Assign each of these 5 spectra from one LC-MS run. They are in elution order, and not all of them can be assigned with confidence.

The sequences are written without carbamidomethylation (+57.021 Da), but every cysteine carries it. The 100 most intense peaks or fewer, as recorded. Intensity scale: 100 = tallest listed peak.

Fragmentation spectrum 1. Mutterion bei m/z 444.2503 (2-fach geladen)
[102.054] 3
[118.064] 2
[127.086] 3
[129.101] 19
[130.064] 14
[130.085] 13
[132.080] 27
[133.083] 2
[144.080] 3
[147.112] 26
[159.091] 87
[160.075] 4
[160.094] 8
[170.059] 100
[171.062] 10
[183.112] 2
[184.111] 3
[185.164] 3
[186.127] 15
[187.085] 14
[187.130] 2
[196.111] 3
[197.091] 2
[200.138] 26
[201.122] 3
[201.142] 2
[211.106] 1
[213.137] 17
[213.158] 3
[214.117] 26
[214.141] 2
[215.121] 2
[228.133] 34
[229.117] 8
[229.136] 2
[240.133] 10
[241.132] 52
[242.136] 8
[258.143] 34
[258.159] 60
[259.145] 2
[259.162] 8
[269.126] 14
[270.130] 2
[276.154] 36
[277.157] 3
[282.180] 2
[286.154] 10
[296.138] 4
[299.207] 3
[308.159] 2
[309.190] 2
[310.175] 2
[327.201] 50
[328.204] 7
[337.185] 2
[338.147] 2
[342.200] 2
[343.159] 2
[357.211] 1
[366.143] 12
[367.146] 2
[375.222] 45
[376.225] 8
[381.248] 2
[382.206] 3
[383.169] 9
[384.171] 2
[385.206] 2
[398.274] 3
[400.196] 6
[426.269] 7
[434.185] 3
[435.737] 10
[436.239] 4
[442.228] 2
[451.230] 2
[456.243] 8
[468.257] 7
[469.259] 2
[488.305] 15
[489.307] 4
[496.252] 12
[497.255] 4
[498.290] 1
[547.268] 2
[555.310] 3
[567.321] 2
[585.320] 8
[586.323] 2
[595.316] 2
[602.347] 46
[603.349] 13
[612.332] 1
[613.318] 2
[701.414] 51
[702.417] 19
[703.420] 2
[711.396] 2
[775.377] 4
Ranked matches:
1) WVNIVEK [0.99]
Identified fragments: {"102.054": "immonium E", "129.101": "y1-H2O", "130.085": "y1-NH3", "147.112": "y1", "159.091": "immonium W", "160.094": "immonium W+i", "185.164": "internal-IV-CO", "200.138": "internal-NI-CO", "201.122": "internal-VE-CO", "201.142": "internal-NI-CO+i", "211.106": "internal-VE-H2O", "213.158": "internal-IV", "214.117": "internal-VN", "215.121": "internal-VN+i", "228.133": "internal-NI", "229.117": "internal-VE", "229.136": "internal-NI+i", "258.143": "y2-H2O", "258.159": "a2", "259.145": "y2-H2O+i", "259.162": "a2+i", "276.154": "y2", "277.157": "y2+i", "286.154": "b2", "327.201": "internal-VNI", "328.204": "internal-VNI+i", "342.200": "internal-IVE", "357.211": "y3-H2O", "375.222": "y3", "376.225": "y3+i", "383.169": "b3-NH3", "384.171": "b3-NH3+i", "400.196": "b3", "426.269": "internal-VNIV", "435.737": "prec-NH3²⁺", "436.239": "prec-NH3²⁺+i", "456.243": "internal-NIVE", "488.305": "y4", "489.307": "y4+i", "496.252": "b4-NH3", "497.255": "b4-NH3+i", "585.320": "y5-NH3", "586.323": "y5-NH3+i", "595.316": "b5-NH3", "602.347": "y5", "603.349": "y5+i", "701.414": "y6", "702.417": "y6+i", "703.420": "y6+2i"}

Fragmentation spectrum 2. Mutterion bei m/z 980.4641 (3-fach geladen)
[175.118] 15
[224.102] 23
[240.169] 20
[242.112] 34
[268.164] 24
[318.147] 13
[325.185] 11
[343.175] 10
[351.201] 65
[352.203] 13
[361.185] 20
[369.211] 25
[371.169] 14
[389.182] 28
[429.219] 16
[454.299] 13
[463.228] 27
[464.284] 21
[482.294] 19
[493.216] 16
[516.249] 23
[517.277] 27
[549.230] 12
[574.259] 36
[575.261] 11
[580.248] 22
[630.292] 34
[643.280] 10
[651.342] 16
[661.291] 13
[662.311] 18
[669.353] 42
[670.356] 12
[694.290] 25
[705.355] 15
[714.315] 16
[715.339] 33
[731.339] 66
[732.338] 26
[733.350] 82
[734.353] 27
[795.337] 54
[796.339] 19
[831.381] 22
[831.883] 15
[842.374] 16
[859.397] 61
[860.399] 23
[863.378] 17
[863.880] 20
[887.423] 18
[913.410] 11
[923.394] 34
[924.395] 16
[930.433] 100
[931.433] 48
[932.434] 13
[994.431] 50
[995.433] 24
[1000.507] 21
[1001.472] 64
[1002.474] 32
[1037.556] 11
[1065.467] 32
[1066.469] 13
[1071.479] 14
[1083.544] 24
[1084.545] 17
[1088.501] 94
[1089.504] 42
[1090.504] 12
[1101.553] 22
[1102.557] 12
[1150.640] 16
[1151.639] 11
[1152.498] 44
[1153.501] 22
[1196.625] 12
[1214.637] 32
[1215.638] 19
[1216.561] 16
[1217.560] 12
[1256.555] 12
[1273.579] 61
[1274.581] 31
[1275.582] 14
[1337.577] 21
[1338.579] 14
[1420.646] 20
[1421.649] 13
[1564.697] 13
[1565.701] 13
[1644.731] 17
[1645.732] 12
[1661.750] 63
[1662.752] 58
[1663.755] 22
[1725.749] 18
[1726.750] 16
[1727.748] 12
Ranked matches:
1) DTKGM(ox)LAPGITLPGSFGQSAAQTNSGNM(ox)R [0.99]
Identified fragments: {"175.118": "y1", "224.102": "internal-PGS-H2O", "242.112": "internal-PGS", "268.164": "internal-PGI", "318.147": "internal-GM(ox)L", "369.211": "internal-PGIT", "389.182": "internal-GM(ox)LA", "429.219": "y4-CH4SO", "482.294": "internal-PGITL", "493.216": "y4", "516.249": "y5-CH4SO", "549.230": "b5", "574.259": "internal-PGSFGQ", "575.261": "internal-PGSFGQ+i", "580.248": "y5", "630.292": "y6-CH4SO", "662.311": "b6", "669.353": "b7-CH4SO", "670.356": "b7-CH4SO+i", "694.290": "y6", "705.355": "a7", "715.339": "b7-H2O", "731.339": "y7-CH4SO", "732.338": "y7-CH4SO+i", "733.350": "b7", "734.353": "b7+i", "795.337": "y7", "796.339": "y7+i", "831.381": "y17-CH4SO²⁺", "831.883": "y17-CH4SO²⁺+i", "859.397": "y8-CH4SO", "860.399": "y8-CH4SO+i", "863.378": "y17²⁺", "863.880": "y17²⁺+i", "887.423": "b9", "923.394": "y8", "924.395": "y8+i", "930.433": "y9-CH4SO", "931.433": "y9-CH4SO+i", "932.434": "y9-CH4SO+2i", "994.431": "y9", "995.433": "y9+i", "1000.507": "b10", "1001.472": "y10-CH4SO", "1002.474": "y10-CH4SO+i", "1037.556": "b11-CH4SO", "1065.467": "y10", "1066.469": "y10+i", "1083.544": "b11-H2O", "1084.545": "b11-H2O+i", "1088.501": "y11-CH4SO", "1089.504": "y11-CH4SO+i", "1090.504": "y11-CH4SO+2i", "1101.553": "b11", "1102.557": "b11+i", "1150.640": "b12-CH4SO", "1151.639": "b12-CH4SO+i", "1152.498": "y11", "1153.501": "y11+i", "1196.625": "b12-H2O", "1214.637": "b12", "1215.638": "b12+i", "1216.561": "y12-CH4SO", "1217.560": "y12-CH4SO+i", "1273.579": "y13-CH4SO", "1274.581": "y13-CH4SO+i", "1275.582": "y13-CH4SO+2i", "1337.577": "y13", "1338.579": "y13+i", "1420.646": "y14-CH4SO", "1421.649": "y14-CH4SO+i", "1564.697": "y16-CH4SO", "1565.701": "y16-CH4SO+i", "1661.750": "y17-CH4SO", "1662.752": "y17-CH4SO+i", "1663.755": "y17-CH4SO+2i", "1725.749": "y17", "1726.750": "y17+i", "1727.748": "y17+2i"}

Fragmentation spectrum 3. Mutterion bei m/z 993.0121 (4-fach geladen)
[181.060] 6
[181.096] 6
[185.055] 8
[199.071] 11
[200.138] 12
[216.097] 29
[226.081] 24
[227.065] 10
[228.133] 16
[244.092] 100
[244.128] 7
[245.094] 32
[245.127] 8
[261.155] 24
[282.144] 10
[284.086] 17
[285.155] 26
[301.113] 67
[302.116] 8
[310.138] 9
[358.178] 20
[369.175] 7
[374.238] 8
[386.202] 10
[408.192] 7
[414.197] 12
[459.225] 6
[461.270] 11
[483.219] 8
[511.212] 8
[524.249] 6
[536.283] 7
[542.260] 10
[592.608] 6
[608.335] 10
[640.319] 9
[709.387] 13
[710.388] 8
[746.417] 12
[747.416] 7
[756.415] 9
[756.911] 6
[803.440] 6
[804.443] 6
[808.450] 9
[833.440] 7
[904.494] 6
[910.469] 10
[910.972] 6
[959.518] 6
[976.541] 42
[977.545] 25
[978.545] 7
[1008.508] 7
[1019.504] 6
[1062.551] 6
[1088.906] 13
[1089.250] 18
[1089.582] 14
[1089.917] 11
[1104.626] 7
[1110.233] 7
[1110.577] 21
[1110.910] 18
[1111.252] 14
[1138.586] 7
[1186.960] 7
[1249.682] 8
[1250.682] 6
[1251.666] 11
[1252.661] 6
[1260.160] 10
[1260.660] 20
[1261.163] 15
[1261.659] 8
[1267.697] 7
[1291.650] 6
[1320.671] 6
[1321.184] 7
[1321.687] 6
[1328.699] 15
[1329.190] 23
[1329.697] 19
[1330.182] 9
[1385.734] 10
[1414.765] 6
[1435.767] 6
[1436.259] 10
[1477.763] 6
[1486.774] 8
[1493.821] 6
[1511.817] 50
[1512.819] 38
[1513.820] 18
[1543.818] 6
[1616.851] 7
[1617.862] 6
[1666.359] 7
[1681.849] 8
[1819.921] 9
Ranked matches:
1) NEGINLPM(ox)ITTLHGTDITLVGNHPFYKPAVTFSINK [0.99]
Identified fragments: {"200.138": "internal-IN-CO", "216.097": "a2", "226.081": "b2-H2O", "227.065": "b2-NH3", "228.133": "internal-IN", "244.092": "b2", "244.128": "y2-NH3", "245.094": "internal-PM(ox)", "245.127": "internal-PF", "261.155": "y2", "284.086": "b3-NH3", "285.155": "internal-GIN", "301.113": "b3", "302.116": "b3+i", "358.178": "internal-LPM(ox)", "374.238": "y3", "386.202": "a4", "408.192": "internal-PFY", "414.197": "b4", "459.225": "internal-PM(ox)IT", "461.270": "y4", "511.212": "b5-NH3", "536.283": "internal-PFYK", "608.335": "y5", "709.387": "y6", "710.388": "y6+i", "756.415": "y13²⁺", "756.911": "y13²⁺+i", "808.450": "y7", "910.469": "y16²⁺", "910.972": "y16²⁺+i", "959.518": "y9-NH3", "976.541": "y9", "977.545": "y9+i", "978.545": "y9+2i", "1104.626": "y10", "1110.233": "y30³⁺", "1249.682": "y11-H2O", "1250.682": "y11-H2O+i", "1251.666": "y23-NH3²⁺", "1260.160": "y23²⁺", "1260.660": "y23²⁺+i", "1261.163": "y23²⁺+2i", "1261.659": "y23²⁺+3i", "1267.697": "y11", "1328.699": "y24²⁺", "1329.190": "y24²⁺+i", "1329.697": "y24²⁺+2i", "1414.765": "y12", "1435.767": "y26²⁺", "1436.259": "y26²⁺+i", "1477.763": "y27-NH3²⁺", "1493.821": "y13-H2O", "1511.817": "y13", "1512.819": "y13+i", "1513.820": "y13+2i", "1819.921": "y16"}

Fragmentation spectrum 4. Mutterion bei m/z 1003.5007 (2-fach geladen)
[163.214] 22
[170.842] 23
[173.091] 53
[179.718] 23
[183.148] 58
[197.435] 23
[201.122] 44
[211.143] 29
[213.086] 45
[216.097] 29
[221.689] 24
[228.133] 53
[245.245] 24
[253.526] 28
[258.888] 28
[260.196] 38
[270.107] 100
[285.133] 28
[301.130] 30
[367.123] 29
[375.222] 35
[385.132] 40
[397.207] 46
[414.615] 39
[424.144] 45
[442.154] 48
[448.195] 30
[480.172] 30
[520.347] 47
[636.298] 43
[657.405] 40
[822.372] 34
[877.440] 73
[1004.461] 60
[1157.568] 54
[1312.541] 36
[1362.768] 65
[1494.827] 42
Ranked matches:
1) GPDGDAMGSTLALYHFLLK [0.90]
Identified fragments: {"260.196": "y2", "270.107": "b3", "385.132": "internal-PDGD", "424.144": "b5-H2O", "442.154": "b5", "448.195": "internal-YHF", "520.347": "y4", "657.405": "y5", "1362.768": "y12"}

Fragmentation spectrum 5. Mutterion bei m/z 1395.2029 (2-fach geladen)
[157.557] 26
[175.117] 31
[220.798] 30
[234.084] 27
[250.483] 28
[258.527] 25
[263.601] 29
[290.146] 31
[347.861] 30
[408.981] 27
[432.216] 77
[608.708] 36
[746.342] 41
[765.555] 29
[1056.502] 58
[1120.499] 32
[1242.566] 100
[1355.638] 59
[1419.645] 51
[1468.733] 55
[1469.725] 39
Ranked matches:
1) ANGLVTLLDNFVIIADM(ox)NLAQDAADR [0.60]
Identified fragments: {"175.117": "y1", "290.146": "y2", "432.216": "y4", "746.342": "y7", "1056.502": "y10-CH4SO", "1120.499": "y10", "1242.566": "y12-CH4SO", "1355.638": "y13-CH4SO", "1419.645": "y13", "1468.733": "y14-CH4SO", "1469.725": "y14-CH4SO+i"}

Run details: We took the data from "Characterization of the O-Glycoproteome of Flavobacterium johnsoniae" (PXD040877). Species: Flavobacterium johnsoniae UW101. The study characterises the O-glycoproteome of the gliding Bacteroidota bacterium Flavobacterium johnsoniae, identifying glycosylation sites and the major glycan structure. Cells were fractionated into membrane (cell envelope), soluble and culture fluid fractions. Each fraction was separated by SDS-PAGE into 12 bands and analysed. Sample details: strain: UW101; material: soluble fraction; extract: SDS-PAGE gel bands, trypsin digest. The peptides result from digestion with trypsin. The mass spectrometer was Orbitrap Fusion Lumos.